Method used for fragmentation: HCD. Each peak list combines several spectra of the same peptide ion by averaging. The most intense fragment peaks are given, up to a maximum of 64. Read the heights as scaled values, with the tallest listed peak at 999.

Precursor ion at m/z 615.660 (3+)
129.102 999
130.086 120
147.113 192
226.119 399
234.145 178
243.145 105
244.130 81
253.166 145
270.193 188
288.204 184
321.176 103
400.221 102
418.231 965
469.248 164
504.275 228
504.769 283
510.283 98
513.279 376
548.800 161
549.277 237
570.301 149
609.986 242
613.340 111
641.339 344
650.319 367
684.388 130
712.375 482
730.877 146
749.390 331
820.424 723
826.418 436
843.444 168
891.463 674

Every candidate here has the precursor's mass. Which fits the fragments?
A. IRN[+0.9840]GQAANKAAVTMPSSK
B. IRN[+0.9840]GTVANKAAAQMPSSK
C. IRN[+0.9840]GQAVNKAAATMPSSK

Answer: A

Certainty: 0.99
Ion assignments: 129.102 [y1-H2O] | 130.086 [y1-NH3] | 147.113 [y1] | 234.145 [y2] | 243.145 [int. NK] | 253.166 [b2-NH3] | 270.193 [b2] | 321.176 [y3] | 400.221 [y4-H2O] | 418.231 [y4] | 469.248 [b9-NH3++] | 504.275 [b10-H2O++] | 504.769 [b10-NH3++] | 510.283 [y10++] | 513.279 [b10++] | 548.800 [b11++] | 549.277 [y5] | 570.301 [b5] | 609.986 [precursor-NH3+++] | 613.340 [a6] | 641.339 [b6] | 650.319 [y6] | 684.388 [a7] | 712.375 [b7] | 730.877 [y15++] | 749.390 [y7] | 820.424 [y8] | 826.418 [b8] | 891.463 [y9]